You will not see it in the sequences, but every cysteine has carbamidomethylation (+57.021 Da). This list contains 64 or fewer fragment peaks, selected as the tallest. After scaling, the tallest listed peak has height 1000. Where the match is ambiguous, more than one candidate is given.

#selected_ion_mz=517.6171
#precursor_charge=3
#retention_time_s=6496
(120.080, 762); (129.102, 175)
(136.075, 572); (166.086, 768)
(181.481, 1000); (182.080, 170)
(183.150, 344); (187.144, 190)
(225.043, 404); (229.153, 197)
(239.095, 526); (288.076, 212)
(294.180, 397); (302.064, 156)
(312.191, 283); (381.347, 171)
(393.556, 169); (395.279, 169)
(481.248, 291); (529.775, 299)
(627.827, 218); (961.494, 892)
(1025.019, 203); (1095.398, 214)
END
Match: KHSQFIGYPITLF 0.85; alternatively something else 0.15
Modifications: none
Chemical formula: C76H111N17O18
Calculated mass: 1549.8293 Da
Precursor error: +0.1 ppm
Explained intensity: 51%
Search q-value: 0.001
Observed mass: 1549.829 Da
Termini: one end was not made by the enzyme
Order taken from the database: K1-Q4, F5-Y8, I10-L12
Assignments: {"166.086": "y1", "481.248": "b4", "961.494": "b8", "529.775": "b9(2+)", "627.827": "b11-H2O(2+)", "294.180": "int. PIT-H2O", "312.191": "int. PIT", "120.080": "imm. F", "136.075": "imm. Y"}

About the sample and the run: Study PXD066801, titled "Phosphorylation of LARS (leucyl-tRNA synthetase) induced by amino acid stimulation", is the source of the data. Sample source (organism): Homo sapiens. The sample: strain: HEK293T; material: cells; genotype: overexpression of FLAG-tagged LARS; extract: anti-FLAG affinity purification, in-gel digest of LARS band. Peptides were produced with trypsin as the protease. Measured on Orbitrap Eclipse.